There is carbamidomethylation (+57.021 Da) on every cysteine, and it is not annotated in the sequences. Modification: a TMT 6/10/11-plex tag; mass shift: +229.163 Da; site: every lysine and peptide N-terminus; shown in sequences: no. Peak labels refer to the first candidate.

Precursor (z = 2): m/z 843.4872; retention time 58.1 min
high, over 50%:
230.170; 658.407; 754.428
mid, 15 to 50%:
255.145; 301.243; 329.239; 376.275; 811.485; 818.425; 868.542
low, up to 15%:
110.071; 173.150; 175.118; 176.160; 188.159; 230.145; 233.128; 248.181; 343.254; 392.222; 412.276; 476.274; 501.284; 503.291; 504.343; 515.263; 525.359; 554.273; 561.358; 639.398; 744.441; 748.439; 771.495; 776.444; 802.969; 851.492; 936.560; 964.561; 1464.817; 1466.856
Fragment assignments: 376.275 = y1, 504.343 = y2, 561.358 = y3, 658.407 = y4, 771.495 = y5, 868.542 = y6, 329.239 = b1, 476.274 = b2, 818.425 = b5, 412.276 = b2-CH4SO, 525.359 = b3-CH4SO, 639.398 = b4-CH4SO, 754.428 = b5-CH4SO, 964.561 = b7-CH4SO, 301.243 = a1, 811.485 = precursor-CH4SO++, 230.170 = whole tag
ID: VM[Oxidation]LNDPLPGQK (0.99)
Mods: oxidation on M2
Monoisotopic mass: 1684.9588 Da
Precursor error: +0.6 ppm
Explained intensity: 76%
Bonds covered: 8 of 10
Neutral mass: 1684.960 Da

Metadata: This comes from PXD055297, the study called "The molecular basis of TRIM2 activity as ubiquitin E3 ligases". The study covers Homo sapiens and Mus musculus. Experimental condition: method: TMT isobaric labelling, high pH reversed-phase fractionation, nanoLC-MS/MS DDA; fraction: fraction 3. Enzymatic digestion was performed using trypsin. The fragmentation method was HCD.